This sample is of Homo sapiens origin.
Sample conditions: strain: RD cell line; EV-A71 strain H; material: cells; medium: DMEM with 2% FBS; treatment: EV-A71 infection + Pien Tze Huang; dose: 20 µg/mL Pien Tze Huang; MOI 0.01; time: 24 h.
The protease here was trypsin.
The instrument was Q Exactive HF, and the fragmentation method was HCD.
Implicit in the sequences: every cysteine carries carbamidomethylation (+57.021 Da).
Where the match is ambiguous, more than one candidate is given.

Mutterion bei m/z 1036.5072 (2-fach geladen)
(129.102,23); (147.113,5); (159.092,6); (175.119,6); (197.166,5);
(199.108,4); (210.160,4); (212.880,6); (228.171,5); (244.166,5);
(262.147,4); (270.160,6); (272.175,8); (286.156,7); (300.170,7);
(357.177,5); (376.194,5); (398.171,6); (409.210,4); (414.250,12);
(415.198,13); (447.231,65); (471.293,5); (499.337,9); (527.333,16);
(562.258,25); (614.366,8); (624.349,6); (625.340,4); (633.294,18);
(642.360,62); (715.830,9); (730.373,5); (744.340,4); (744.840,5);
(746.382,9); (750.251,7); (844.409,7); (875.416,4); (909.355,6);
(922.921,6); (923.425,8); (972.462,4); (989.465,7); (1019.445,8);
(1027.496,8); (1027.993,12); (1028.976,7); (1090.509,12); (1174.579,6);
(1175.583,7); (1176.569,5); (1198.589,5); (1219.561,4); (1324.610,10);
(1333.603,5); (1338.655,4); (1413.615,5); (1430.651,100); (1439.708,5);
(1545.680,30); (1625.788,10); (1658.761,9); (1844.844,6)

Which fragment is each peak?
y1: 175.119
y3: 376.194
y4: 447.231
y5: 562.258
y6: 633.294
y7: 746.382
y8: 875.416
y9: 989.465
y10: 1090.509
y11: 1219.561
y12: 1333.603
y13: 1430.651
y13++: 715.830
y14: 1545.680
y15: 1658.761
y16: 1844.844
y16++: 922.921
y17++: 972.462
b2: 228.171
b3: 414.250
b4: 527.333
b5: 642.360
b12: 1439.708
b14: 1625.788
y13-NH3: 1413.615
b2-H2O: 210.160
b5-H2O: 624.349
b5-NH3: 625.340
a4: 499.337
a5: 614.366
precursor-H2O++: 1027.496
precursor-NH3++: 1027.993
internal-WL-CO: 272.175
internal-VW: 286.156
internal-WL: 300.170
internal-NEI: 357.177
internal-WLD: 415.198
imm W: 159.092
y16++ isotope: 923.425

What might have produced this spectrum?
{"KVWLDPNETNEIAN[Deamidated]ANSR": "very strong"}

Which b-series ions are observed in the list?
b2, b3, b4, b5, b12 and b14.

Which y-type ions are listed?
y1, y3, y4, y5, y6, y7, y8, y9, y10, y11, y12, y13, y14, y15, y16 and y17.

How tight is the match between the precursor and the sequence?
The calculated m/z is 1036.5058, so the error is +1.4 ppm.